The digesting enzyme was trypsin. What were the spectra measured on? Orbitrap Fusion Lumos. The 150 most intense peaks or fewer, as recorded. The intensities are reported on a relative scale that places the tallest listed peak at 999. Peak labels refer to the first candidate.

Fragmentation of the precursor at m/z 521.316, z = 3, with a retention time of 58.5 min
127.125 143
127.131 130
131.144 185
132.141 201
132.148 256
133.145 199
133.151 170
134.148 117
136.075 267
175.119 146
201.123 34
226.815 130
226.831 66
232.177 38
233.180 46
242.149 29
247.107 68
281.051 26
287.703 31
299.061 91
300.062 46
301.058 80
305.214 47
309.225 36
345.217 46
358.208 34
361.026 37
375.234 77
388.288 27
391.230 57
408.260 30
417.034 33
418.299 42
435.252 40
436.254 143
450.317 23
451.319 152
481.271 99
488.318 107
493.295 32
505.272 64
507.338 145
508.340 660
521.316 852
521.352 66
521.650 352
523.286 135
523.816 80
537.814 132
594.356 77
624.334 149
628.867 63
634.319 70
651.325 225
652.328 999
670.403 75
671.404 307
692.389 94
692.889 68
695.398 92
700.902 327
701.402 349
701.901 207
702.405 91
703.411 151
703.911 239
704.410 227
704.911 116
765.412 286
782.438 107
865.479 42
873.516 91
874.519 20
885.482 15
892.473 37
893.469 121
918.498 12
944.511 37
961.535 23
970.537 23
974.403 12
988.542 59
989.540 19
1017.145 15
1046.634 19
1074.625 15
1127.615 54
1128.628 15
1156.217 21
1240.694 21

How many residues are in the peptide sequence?
Residues: 11.

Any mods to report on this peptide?
Yes, the peptide carries a TMTpro tag on the N-terminus.

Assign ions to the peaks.
175.12 [y1]; 375.23 [y3]; 488.32 [y4]; 873.52 [y8]; 988.54 [y9]; 418.30 [b1]; 287.70 [b2 2+]; 345.22 [b3 2+]; 961.54 [b6]; 481.27 [b6 2+]; 1074.63 [b7]; 537.81 [b7 2+]; 594.36 [b8 2+]; 358.21 [y3-NH3]; 970.54 [y9-H2O]; 1127.62 [y10-NH3]; 944.51 [b6-NH3]; 628.87 [b9-H2O 2+]; 521.32 [precursor 3+]; 305.21 [cleaved tag]; 127.13 [reporter ion]; 127.13 [reporter ion]; 131.14 [reporter ion]; 132.14 [reporter ion]; 132.15 [reporter ion]; 133.15 [reporter ion]; 133.15 [reporter ion]; 134.15 [reporter ion]; 521.65 [precursor 3+ M+1]; 874.52 [y8 M+1]; 989.54 [y9 M+1]; 1128.63 [y10-NH3 M+1]

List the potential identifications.
(tmtpro)-IRDSANIISIR [0.99]

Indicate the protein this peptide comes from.
UTP--glucose-1-phosphate uridylyltransferase (galF, Q6MGZ2), residues 93 to 103.

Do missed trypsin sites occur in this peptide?
The number of missed sites is 1: after R2.

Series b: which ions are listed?
b1, b2, b3, b6, b7 and b8.